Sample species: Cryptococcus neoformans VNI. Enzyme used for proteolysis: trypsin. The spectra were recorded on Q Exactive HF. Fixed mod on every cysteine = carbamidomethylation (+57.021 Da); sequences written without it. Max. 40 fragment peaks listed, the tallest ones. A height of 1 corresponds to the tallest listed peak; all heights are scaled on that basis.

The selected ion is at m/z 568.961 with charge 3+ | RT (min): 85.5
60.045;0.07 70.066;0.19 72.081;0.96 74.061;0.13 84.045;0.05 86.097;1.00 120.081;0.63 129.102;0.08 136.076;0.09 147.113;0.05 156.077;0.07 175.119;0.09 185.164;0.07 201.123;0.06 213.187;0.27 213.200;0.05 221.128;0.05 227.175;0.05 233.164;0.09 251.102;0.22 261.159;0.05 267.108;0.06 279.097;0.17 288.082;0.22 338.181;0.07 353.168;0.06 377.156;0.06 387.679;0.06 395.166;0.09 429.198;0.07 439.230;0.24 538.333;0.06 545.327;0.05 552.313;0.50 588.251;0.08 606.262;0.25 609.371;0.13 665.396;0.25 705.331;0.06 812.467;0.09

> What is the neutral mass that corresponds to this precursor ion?
1703.861 Da = 3 × (m/z − 1.00728).

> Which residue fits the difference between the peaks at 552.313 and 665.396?
The gap is 113.083, which matches leucine or isoleucine (L/I), residue mass 113.084.

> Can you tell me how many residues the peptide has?
Number of residues: 15.

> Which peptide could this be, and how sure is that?
* EHGAPNVSTFLITYR - near certain

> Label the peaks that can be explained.
175.119: y1
338.181: y2
439.230: y3
552.313: y4
665.396: y5
812.467: y6
267.108: b2
395.166: b4
606.262: b6
705.331: b7
353.168: b7²⁺
377.156: b4-H2O
588.251: b6-H2O
387.679: b8-H2O²⁺
227.175: internal-LI
233.164: internal-FL-CO
261.159: internal-FL
60.045: Imm-S
70.066: Imm-P
72.081: Imm-V
74.061: Imm-T
84.045: Imm-E-H2O
86.097: Imm-L/I
120.081: Imm-F
136.076: Imm-Y

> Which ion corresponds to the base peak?
m/z 86.097 is labelled Imm-L/I, which refers to the immonium ion of leucine or isoleucine.

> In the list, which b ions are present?
b2, b4, b6 and b7.

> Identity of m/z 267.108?
You are looking at b2 at m/z 267.108, which corresponds to the first 2 residues (EH), charge 1+.